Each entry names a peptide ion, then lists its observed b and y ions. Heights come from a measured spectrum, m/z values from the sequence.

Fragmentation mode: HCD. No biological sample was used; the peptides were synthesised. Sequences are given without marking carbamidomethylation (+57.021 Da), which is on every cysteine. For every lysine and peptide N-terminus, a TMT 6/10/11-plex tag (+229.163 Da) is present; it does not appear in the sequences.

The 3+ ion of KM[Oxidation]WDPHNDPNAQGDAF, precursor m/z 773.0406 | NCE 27
166.086	9	y(1)+
237.123	7	y(2)+
409.172	2	y(4)+
518.289	100	b(4)++
537.230	5	y(5)+
566.815	1	b(5)++
587.428	1	b(1)+
608.267	3	y(6)+
635.344	9	b(6)++
692.366	10	b(7)++
749.879	51	b(8)++
798.406	2	b(9)++
819.363	8	y(8)+
855.427	9	b(10)++
890.946	12	b(11)++
954.975	6	b(12)++
983.486	1	b(13)++
1035.570	10	b(4)+
1040.999	4	b(14)++
1076.518	2	b(15)++
1282.545	8	y(12)+

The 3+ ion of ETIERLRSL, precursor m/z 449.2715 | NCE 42
132.102	11	y(1)+
219.134	8	y(2)+
322.714	9	y(5)++
359.213	56	b(1)+
375.235	20	y(3)+
387.235	6	y(6)++
429.748	18	b(5)++
443.777	1	y(7)++
460.260	100	b(2)+
486.290	6	b(6)++
488.319	19	y(4)+
494.301	13	y(8)++
564.340	2	b(7)++
573.345	20	b(3)+
702.387	9	b(4)+
858.488	2	b(5)+
971.572	4	b(6)+

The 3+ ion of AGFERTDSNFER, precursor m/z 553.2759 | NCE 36
120.081	42	F immonium
175.119	100	y(1)+
226.119	4	y(3)++
301.207	9	b(1)+
304.162	7	y(2)+
358.229	20	b(2)+
395.724	21	b(5)++
446.248	3	b(6)++
451.230	11	y(3)+
503.761	81	b(7)++
505.297	46	b(3)+
512.744	26	y(8)++
565.273	12	y(4)+
577.265	2	y(9)++
604.299	69	b(9)++
634.340	30	b(4)+
650.799	2	y(10)++
652.305	76	y(5)+
677.833	27	b(10)++
679.310	14	y(11)++
742.354	56	b(11)++
767.332	26	y(6)+
868.380	32	y(7)+
1207.590	3	b(9)+
1300.592	2	y(10)+

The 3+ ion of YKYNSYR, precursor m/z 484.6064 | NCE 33
175.119	65	y(1)+
338.182	4	y(2)+
375.749	17	b(2)++
393.234	4	b(1)+
425.214	4	y(3)+
457.281	17	b(3)++
514.302	44	b(4)++
530.293	24	y(6)++
539.257	4	y(4)+
557.818	100	b(5)++
639.350	65	b(6)++
702.321	8	y(5)+

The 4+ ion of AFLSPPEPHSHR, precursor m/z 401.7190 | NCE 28
175.119	10	y(1)+
200.109	1	y(3)++
268.638	6	y(4)++
301.207	17	b(1)+
312.178	2	y(2)+
317.164	38	y(5)++
319.495	19	y(8)+++
381.686	2	y(6)++
399.210	10	y(3)+
430.212	47	y(7)++
448.276	77	b(2)+
478.738	100	y(8)++
522.255	9	y(9)++
536.269	4	y(4)+
561.360	56	b(3)+
633.322	36	y(5)+
648.392	14	b(4)+
762.364	5	y(6)+
859.417	14	y(7)+

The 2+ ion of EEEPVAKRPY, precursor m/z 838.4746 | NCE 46
279.134	17	y(2)+
359.213	80	b(1)+
435.235	16	y(3)+
488.255	100	b(2)+
617.298	94	b(3)+
714.351	49	b(4)+
813.419	34	b(5)+
1059.651	59	y(7)+
1317.736	20	y(9)+

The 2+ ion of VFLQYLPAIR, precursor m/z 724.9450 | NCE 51
175.119	69	y(1)+
288.203	7	y(2)+
329.239	85	b(1)+
359.240	2	y(3)+
456.293	22	y(4)+
476.307	100	b(2)+
569.377	6	y(5)+
589.391	61	b(3)+
717.450	54	b(4)+
732.440	4	y(6)+
860.499	2	y(7)+
880.513	7	b(5)+
973.583	2	y(8)+
1120.651	2	y(9)+

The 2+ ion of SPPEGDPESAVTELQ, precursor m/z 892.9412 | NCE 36
147.076	27	y(1)+
260.160	18	y(2)+
317.202	15	b(1)+
640.350	12	b(4)+
697.372	5	b(5)+
812.399	100	b(6)+
1038.494	9	b(8)+
1125.526	5	b(9)+
1196.563	12	b(10)+
1295.632	3	b(11)+
1396.679	1	b(12)+

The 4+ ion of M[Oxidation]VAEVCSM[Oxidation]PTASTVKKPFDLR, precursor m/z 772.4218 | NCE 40
175.119	16	y(1)+
288.203	100	y(2)+
377.206	6	b(1)+
403.230	1	y(3)+
476.274	13	b(2)+
547.311	15	b(3)+
640.056	9	y(13)+++
647.351	10	y(5)+
676.354	56	b(4)+
681.437	4	y(7)++
730.971	2	y(8)++
775.422	25	b(5)+
825.011	7	y(10)++
860.530	10	y(11)++
911.054	7	y(12)++
935.453	5	b(6)+
959.580	42	y(13)++
1022.485	4	b(7)+

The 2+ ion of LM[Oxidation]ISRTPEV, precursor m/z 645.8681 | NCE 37
118.086	3	y(1)+
247.129	6	y(2)+
343.254	92	b(1)+
344.182	100	y(3)+
423.757	34	b(5)++
445.229	19	y(4)+
474.281	15	b(6)++
490.290	18	b(2)+
587.329	30	b(8)++
601.330	17	y(5)+
603.374	15	b(3)+
688.362	24	y(6)+
690.406	10	b(4)+
801.446	31	y(7)+
948.482	11	y(8)+